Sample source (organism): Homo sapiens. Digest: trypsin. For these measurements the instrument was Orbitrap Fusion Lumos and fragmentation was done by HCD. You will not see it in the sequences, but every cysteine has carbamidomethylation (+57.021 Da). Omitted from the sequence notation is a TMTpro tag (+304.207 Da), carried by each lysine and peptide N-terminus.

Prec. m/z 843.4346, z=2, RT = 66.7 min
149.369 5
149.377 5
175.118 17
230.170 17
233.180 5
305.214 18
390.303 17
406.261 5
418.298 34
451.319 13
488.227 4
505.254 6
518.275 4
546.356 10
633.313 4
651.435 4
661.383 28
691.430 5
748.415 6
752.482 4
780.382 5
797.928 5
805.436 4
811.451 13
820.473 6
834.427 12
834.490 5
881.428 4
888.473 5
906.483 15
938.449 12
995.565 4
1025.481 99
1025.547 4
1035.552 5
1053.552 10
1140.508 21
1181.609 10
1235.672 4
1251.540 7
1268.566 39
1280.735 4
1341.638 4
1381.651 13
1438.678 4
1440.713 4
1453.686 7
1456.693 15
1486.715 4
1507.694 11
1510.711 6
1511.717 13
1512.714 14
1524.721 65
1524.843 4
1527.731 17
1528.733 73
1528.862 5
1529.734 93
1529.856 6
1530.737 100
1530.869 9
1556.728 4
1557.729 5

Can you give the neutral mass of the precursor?
Neutral mass: 1684.855 Da; formula: (m/z − 1.00728) × 2.

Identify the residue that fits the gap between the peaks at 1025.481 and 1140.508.
The interval measures 115.027 and matches aspartate (D), residue mass 115.027.

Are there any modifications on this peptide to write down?
None.

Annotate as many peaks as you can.
175.118 y(1), 505.254 y(4), 633.313 y(5), 780.382 y(6), 881.428 y(7), 938.449 y(8), 1025.481 y(9), 1140.508 y(10), 1268.566 y(11), 418.298 b(1), 546.356 b(2), 661.383 b(3), 748.415 b(4), 805.436 b(5), 906.483 b(6), 1053.552 b(7), 1181.609 b(8), 1341.638 b(9), 1440.713 b(10), 488.227 y(4)-NH3, 1251.540 y(11)-NH3, 888.473 b(6)-H2O, 390.303 a(1), 834.427 precursor-H2O++, 305.214 whole tag

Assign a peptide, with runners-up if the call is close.
1. LQDSGTFQCVAR (99%)

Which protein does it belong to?
Inactive tyrosine-protein kinase 7 (PTK7, Q13308), residues 93 to 104.

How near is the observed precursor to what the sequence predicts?
The mass error is +1.1 ppm, as the calculated m/z is 843.4336.

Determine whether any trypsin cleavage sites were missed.
No missed cleavages.

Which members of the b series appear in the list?
b1, b2, b3, b4, b5, b6, b7, b8, b9 and b10.